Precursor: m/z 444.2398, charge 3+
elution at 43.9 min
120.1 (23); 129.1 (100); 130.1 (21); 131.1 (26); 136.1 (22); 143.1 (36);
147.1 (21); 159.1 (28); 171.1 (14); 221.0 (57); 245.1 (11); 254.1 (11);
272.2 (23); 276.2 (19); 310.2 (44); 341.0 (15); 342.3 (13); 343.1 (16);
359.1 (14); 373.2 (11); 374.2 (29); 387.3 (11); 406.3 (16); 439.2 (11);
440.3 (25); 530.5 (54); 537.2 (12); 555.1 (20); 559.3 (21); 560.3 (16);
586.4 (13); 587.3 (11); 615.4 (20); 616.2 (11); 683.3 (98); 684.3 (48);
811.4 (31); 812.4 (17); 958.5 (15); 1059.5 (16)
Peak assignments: 147.1 [y1 +K], 310.2 [y2 +Y], 439.2 [y3 +E], 586.4 [y4 +F], 683.3 [y5 +P], 342.3 [y5++], 811.4 [y6 +K], 406.3 [y6++], 958.5 [y7 +F], 1059.5 [y8 +T], 530.5 [y8++], 615.4 [y10++ +GI], 159.1 [b2 +TG], 272.2 [b3 +I], 373.2 [b4 +T], 129.1 [y1-H2O], 254.1 [b3-H2O], 131.1 [a2], 120.1 [imm(F)], 136.1 [imm(Y)], 684.3 [y5 isotope], 812.4 [y6 isotope]
Possible identities:
1) TGITFKPFEYK: very strong, 99%
Chemical formula: C65H95N13O17
Calculated mass: 1329.6969 Da
Explained intensity: 65%
Bonds covered: 10 of 10
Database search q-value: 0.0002
Species: Homo sapiens

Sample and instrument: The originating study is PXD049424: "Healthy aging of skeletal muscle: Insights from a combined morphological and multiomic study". The sample material stems from Homo sapiens. The sample: material: skeletal muscle biopsy; clinical group: healthy (no neuromuscular disorder); extract: whole tissue protein lysate, tryptic digest. Digest: trypsin. Precursors were fragmented using HCD; instrument: Orbitrap Fusion Lumos. Low-resolution MS/MS; allow 0.5 m/z on fragment masses.